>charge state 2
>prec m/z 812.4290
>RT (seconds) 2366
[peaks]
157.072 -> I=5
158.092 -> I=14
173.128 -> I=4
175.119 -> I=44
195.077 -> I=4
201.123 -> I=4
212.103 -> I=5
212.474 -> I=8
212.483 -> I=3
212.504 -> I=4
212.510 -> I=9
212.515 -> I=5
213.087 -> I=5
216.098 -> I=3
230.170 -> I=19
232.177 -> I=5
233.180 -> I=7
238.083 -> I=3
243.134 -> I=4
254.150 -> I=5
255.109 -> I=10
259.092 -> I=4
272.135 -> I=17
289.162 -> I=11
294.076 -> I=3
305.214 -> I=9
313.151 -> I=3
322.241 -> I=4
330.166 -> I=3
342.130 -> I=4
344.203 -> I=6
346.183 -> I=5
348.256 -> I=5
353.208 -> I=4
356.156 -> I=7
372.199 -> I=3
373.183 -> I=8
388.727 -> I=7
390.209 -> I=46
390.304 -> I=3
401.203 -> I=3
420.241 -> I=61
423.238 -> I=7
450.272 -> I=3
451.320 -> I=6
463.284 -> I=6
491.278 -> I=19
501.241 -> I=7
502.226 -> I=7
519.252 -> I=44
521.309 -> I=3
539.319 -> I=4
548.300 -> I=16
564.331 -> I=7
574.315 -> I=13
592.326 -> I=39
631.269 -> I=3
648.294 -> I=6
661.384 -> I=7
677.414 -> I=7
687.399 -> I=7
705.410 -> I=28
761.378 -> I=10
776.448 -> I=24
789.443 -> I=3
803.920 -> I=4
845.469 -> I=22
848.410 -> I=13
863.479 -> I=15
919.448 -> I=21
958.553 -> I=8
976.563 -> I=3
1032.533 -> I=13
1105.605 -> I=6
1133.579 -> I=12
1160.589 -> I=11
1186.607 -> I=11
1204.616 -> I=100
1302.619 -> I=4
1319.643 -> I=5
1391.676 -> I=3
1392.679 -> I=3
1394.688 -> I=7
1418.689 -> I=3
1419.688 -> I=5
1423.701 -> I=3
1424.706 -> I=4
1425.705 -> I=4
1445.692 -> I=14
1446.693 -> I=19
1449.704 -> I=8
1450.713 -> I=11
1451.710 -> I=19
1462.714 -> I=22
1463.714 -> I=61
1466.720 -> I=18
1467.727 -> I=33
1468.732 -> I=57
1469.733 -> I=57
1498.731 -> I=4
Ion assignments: 175.119 [y1 +R]; 289.162 [y2 +N]; 390.209 [y3 +T]; 519.252 [y4 +E]; 648.294 [y5 +E]; 761.378 [y6 +L]; 848.410 [y7 +S]; 919.448 [y8 +A]; 1032.533 [y9 +I]; 1133.579 [y10 +T]; 1204.616 [y11 +A]; 420.241 [b1 +[+304.2071]-D]; 491.278 [b2 +A]; 592.326 [b3 +T]; 705.410 [b4 +I]; 776.448 [b5 +A]; 863.479 [b6 +S]; 976.563 [b7 +L]; 1105.605 [b8 +E]; 158.092 [y1-NH3]; 272.135 [y2-NH3]; 372.199 [y3-H2O]; 373.183 [y3-NH3]; 501.241 [y4-H2O]; 502.226 [y4-NH3]; 631.269 [y5-NH3]; 1186.607 [y11-H2O]; 574.315 [b3-H2O]; 687.399 [b4-H2O]; 845.469 [b6-H2O]; 958.553 [b7-H2O]; 463.284 [a2]; 564.331 [a3]; 677.414 [a4]; 803.920 [parent-NH3++]; 173.128 [internal-SL-CO]; 201.123 [internal-SL]; 216.098 [internal-TN]; 243.134 [internal-LE]; 259.092 [internal-EE]; 330.166 [internal-SLE]; 401.203 [internal-ASLE]; 305.214 [intact tag]
Rank 1: [+304.2071]-DATIASLEETNR
Match probability: 0.99
Error: -0.1 ppm | Explained intensity: 55% | Protein: Rho-associated protein kinase 2 (Rock2, Q62868) | Species: Rattus norvegicus

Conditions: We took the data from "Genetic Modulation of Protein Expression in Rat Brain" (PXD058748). Species of origin: Rattus norvegicus. Sample details: material: whole brain. The digestion used trypsin. The fragmentation method was HCD, and the measurements were made on Orbitrap Fusion.